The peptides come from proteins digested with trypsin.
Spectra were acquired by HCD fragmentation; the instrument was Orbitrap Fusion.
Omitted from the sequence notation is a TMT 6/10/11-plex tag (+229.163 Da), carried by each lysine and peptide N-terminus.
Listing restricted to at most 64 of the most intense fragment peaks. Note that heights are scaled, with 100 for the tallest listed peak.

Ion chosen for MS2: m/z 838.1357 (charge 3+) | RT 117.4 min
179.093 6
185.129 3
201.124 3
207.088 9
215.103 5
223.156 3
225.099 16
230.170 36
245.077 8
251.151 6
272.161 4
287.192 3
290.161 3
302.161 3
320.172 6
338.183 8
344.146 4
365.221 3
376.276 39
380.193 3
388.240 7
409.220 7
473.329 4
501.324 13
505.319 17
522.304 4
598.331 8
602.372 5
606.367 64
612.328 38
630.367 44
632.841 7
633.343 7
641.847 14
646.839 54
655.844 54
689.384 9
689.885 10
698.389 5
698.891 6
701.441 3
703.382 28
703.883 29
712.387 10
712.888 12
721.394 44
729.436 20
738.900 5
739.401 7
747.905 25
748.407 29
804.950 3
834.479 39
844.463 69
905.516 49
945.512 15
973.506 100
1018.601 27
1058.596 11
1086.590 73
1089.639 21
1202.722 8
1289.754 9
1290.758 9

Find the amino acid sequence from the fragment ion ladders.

Precursor m/z = 838.1357, charge = 3+, neutral mass = 2511.385 Da.

y ions read from the C-terminal end; the starting point is water plus a proton (19.018):
y1 376.276: +357.258 = K(+229.16)
y2 505.319: +129.043 = E
y3 606.367: +101.048 = T
y4 721.394: +115.027 = D
y5 834.479: +113.085 = L/I
y6 905.516: +71.037 = A
y7 1018.601: +113.085 = L/I
y8 1089.639: +71.038 = A
y9 1202.722: +113.083 = L/I
y10 1289.754: +87.032 = S
Delta mass, final y ion to intact peptide (MH+): 1222.64 = a stretch of undetermined residues

Here is the b series, read from the N-terminus and starting from a proton (1.007):
b1 287.192: +286.185 = G with the terminal +229.16
b2 388.240: +101.048 = T
b3 501.324: +113.084 = L/I
b4 630.367: +129.043 = E
b5 729.436: +99.069 = V
b6 844.463: +115.027 = D
b7 973.506: +129.043 = E
b8 1086.590: +113.084 = L/I

b 1086.590 plus y 1289.754 differs from the neutral mass plus two protons by 137.06 = H

matched_peptide = GTLEVDELHSLALALDTEK; calculated_mass = 2511.384 Da. These steps cannot tell L from I.

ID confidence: 0.99
Ion assignments: 185.129 [int. LA]; 201.124 [int. SL]; 207.088 [int. HS-H2O]; 215.103 [int. VD]; 223.156 [int. LH-CO]; 225.099 [int. HS]; 230.170 [intact tag]; 245.077 [int. DE]; 251.151 [int. LH]; 272.161 [int. SLA]; 287.192 [b1]; 320.172 [int. LHS-H2O]; 338.183 [int. LHS]; 344.146 [int. EVD]; 376.276 [y1]; 380.193 [int. ELH]; 388.240 [b2]; 409.220 [int. HSLA]; 473.329 [a3]; 501.324 [b3]; 505.319 [y2]; 602.372 [a4]; 606.367 [y3]; 612.328 [b9++]; 630.367 [b4]; 646.839 [b10-H2O++]; 655.844 [b10++]; 701.441 [a5]; 703.382 [y4-H2O]; 712.387 [b11++]; 712.888 [b11++ M+1]; 721.394 [y4]; 729.436 [b5]; 738.900 [b12-H2O++]; 739.401 [b12-H2O++ M+1]; 747.905 [b12++]; 748.407 [b12++ M+1]; 834.479 [y5]; 844.463 [b6]; 905.516 [y6]; 945.512 [a7]; 973.506 [b7]; 1018.601 [y7]; 1058.596 [a8]; 1086.590 [b8]; 1089.639 [y8]; 1202.722 [y9]; 1289.754 [y10]; 1290.758 [y10 M+1]